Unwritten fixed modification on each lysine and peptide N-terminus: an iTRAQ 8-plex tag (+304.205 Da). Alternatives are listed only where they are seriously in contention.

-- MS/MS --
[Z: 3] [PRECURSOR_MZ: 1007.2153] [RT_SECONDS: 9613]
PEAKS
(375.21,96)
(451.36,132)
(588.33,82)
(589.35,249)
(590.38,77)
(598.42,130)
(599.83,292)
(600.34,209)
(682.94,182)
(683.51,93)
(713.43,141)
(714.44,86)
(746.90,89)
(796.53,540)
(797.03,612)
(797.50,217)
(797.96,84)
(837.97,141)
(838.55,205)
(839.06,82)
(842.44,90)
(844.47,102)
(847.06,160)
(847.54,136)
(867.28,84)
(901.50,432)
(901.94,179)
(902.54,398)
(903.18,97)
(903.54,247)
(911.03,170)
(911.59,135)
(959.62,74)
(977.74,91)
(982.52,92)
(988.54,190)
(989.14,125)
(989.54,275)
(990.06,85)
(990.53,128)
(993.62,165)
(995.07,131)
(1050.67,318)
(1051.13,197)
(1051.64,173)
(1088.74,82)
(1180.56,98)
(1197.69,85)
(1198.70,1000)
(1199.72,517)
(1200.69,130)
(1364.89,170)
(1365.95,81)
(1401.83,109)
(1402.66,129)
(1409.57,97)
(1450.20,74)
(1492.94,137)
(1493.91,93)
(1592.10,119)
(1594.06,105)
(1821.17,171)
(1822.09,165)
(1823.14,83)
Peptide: LLDFGSLSNLQVTQPTVGMN[Deamidated]FK at M+1, 85%
Modified residues: deamidation on N20 | Calculated mass: 3017.6357 Da | Share of listed intensity explained: 43% | Cleavages seen: 12 of 21 | Precursor neutral mass: 3018.624 Da (M+1 peak)
Interpreted peaks: 451.36 (y1); 598.42 (y2); 713.43 (y3); 714.44 (y3 iso1); 746.90 (b11²⁺); 796.53 (b12²⁺); 844.47 (y4); 847.06 (b13²⁺); 901.50 (y5); 911.03 (b14²⁺); 959.62 (b15²⁺); 982.52 (y6-H2O); 1050.67 (b7); 1198.70 (y8); 1199.72 (y8 iso1); 1364.89 (b10); 1365.95 (b10 iso1); 1492.94 (b11); 1493.91 (b11 iso1); 1592.10 (b12); 1821.17 (b14); 1822.09 (b14 iso1)

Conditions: Organism(s): Rattus norvegicus. Protease: trypsin. The spectra come from Orbitrap Fusion, and fragmentation was by CID. Fragment tolerance: 0.5 m/z.